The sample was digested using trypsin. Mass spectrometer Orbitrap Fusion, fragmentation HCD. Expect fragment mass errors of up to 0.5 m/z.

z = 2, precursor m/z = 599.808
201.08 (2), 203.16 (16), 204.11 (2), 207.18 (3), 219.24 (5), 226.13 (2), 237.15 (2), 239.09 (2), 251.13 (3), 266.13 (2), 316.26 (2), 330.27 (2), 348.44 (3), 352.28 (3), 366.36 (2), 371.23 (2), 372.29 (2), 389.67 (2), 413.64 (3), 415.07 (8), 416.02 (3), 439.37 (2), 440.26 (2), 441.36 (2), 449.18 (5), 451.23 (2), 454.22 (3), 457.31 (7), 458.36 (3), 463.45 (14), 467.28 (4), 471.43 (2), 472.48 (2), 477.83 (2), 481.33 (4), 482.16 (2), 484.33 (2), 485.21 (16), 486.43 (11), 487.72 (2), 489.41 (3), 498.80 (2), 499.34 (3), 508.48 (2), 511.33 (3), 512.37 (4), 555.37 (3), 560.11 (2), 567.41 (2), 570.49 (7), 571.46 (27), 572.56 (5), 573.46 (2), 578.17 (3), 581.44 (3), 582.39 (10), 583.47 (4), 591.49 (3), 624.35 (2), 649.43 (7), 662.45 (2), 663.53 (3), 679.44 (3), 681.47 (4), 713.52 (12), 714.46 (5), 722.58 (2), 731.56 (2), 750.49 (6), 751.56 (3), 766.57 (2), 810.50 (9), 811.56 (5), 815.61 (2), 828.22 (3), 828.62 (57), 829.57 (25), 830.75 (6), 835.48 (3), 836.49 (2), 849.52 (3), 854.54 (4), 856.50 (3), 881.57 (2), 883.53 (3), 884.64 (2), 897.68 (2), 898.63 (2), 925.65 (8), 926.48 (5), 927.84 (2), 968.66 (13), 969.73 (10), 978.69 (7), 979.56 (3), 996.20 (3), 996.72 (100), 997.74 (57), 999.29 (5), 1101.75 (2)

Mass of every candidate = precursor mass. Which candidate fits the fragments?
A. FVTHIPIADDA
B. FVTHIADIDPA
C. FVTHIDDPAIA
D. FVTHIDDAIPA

Answer: C

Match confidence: 99%
Fragment annotation:
m/z 203.16: y2
m/z 219.24: a2
m/z 330.27: b3-18
m/z 348.44: b3
m/z 371.23: y4
m/z 463.45: b8(2+)
m/z 485.21: b4
m/z 713.52: b6
m/z 810.50: b7-18
m/z 811.56: b7-18 13C
m/z 828.62: b7
m/z 829.57: b7 13C
m/z 925.65: b8
m/z 926.48: b8 13C
m/z 968.66: a9
m/z 978.69: b9-18
m/z 979.56: b9-18 13C
m/z 996.72: b9
m/z 997.74: b9 13C